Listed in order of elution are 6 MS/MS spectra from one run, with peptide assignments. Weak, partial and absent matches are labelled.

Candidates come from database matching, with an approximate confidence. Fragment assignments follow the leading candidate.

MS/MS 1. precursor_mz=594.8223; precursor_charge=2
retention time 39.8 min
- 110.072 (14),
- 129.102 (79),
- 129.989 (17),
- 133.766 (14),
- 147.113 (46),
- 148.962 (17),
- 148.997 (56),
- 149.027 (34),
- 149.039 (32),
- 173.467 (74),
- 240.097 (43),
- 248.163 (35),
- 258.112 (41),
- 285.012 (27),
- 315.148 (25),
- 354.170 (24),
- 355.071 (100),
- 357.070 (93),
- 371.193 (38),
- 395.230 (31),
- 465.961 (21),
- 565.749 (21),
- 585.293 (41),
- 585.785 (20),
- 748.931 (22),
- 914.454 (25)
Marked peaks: -
Call: none found

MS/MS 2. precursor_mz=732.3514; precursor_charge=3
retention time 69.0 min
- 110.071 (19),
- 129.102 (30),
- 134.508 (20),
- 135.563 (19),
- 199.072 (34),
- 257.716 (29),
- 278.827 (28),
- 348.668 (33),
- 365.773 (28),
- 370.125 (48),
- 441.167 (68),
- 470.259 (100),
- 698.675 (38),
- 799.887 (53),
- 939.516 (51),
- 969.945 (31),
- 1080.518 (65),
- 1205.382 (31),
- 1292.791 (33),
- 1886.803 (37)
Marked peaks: -
Call: no confident match

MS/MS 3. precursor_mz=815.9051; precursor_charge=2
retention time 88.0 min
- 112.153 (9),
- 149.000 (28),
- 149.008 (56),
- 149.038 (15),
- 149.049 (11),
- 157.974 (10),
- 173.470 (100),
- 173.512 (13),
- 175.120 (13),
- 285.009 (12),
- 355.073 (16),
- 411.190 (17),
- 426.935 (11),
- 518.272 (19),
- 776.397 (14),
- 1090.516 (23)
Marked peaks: 175.120 -> y1, 411.190 -> b4-NH3, 776.397 -> y8, 1090.516 -> y11
Call: ALQDLENAASGDATVR
Probability: 0.60

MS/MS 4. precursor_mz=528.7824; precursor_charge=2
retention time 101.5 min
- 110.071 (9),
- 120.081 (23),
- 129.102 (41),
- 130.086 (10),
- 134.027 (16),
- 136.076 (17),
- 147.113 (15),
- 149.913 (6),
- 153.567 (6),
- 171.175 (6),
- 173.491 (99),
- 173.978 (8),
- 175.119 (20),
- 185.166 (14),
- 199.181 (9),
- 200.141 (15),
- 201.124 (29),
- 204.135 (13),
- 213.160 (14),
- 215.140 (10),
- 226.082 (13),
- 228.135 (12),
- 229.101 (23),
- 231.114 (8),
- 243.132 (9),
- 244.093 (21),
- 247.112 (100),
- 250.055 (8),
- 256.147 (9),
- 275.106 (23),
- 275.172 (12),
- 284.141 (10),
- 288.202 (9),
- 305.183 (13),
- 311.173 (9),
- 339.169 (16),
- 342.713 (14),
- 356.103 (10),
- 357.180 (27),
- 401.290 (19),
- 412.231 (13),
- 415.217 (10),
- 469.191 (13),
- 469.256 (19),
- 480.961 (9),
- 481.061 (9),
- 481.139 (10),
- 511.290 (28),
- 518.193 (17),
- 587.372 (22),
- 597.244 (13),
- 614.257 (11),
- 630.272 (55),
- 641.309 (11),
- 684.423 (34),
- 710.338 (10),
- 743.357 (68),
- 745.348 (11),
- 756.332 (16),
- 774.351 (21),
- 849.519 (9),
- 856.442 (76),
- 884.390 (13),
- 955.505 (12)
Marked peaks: -
Call: unknown

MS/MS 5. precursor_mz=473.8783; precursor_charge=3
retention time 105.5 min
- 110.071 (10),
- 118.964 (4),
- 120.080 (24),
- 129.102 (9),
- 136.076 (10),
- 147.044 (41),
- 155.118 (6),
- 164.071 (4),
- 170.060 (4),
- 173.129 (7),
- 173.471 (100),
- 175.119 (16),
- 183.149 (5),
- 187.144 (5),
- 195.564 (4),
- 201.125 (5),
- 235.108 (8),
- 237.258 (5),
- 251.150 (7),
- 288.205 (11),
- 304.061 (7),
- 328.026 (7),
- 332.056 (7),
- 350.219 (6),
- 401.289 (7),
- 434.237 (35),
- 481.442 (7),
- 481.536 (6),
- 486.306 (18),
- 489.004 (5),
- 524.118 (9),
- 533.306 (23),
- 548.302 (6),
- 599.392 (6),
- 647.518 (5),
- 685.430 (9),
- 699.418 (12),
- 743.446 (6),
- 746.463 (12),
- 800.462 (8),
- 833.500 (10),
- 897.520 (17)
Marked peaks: -
Call: unidentified

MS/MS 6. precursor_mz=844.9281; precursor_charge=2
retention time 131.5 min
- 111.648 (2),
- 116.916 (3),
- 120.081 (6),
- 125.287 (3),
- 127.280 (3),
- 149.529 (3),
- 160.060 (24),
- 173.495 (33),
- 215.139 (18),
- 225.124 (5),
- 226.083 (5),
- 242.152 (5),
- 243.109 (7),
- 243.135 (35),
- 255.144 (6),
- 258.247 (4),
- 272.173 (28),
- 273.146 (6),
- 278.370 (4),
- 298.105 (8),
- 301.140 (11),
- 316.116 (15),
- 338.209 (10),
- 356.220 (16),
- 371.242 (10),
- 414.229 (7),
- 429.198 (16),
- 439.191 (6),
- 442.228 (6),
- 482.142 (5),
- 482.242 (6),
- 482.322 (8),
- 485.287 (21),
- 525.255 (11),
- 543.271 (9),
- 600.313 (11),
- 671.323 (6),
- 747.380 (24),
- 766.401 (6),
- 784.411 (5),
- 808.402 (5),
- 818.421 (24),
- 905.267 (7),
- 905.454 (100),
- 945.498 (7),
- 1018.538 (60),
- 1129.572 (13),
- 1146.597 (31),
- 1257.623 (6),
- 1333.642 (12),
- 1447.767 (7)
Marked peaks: -
Call: no peptide assigned

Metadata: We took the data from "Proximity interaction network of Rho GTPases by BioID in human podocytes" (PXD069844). Species of origin: Homo sapiens. The protease here was trypsin. Measurements were performed with Orbitrap Fusion as the instrument.